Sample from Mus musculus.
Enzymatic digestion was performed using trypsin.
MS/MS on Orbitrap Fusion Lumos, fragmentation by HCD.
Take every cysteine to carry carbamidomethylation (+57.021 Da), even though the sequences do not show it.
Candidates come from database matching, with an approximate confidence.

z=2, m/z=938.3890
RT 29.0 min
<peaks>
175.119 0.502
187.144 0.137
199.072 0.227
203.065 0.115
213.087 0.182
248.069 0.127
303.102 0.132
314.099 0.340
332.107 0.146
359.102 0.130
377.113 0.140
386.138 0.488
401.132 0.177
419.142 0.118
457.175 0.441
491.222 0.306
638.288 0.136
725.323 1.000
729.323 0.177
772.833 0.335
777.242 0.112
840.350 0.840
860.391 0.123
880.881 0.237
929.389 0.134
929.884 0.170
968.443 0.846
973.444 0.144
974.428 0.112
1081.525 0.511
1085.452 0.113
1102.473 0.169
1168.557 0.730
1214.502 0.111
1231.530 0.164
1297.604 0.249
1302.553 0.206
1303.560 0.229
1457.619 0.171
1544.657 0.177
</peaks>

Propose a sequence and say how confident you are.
{"DSESCESLKDSFGSGDR": "confident, 99%"}

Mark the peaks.
175.119 y1, 203.065 b2, 248.069 internal SC, 314.099 b3-H2O, 332.107 b3, 359.102 internal ESC-H2O, 377.113 internal ESC, 401.132 b4-H2O, 419.142 b4, 491.222 y5, 638.288 y6, 725.323 y7, 729.323 y13++, 772.833 y14++, 777.242 b7-H2O, 840.350 y8, 880.881 y16++, 929.389 precursor-H2O++, 929.884 precursor-NH3++, 968.443 y9, 1081.525 y10, 1168.557 y11, 1297.604 y12, 1457.619 y13, 1544.657 y14

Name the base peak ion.
The identity of the m/z 725.323 peak is y7: the last 7 residues (SFGSGDR), charge 1+.

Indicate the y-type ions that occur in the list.
y1, y5, y6, y7, y8, y9, y10, y11, y12, y13, y14 and y16.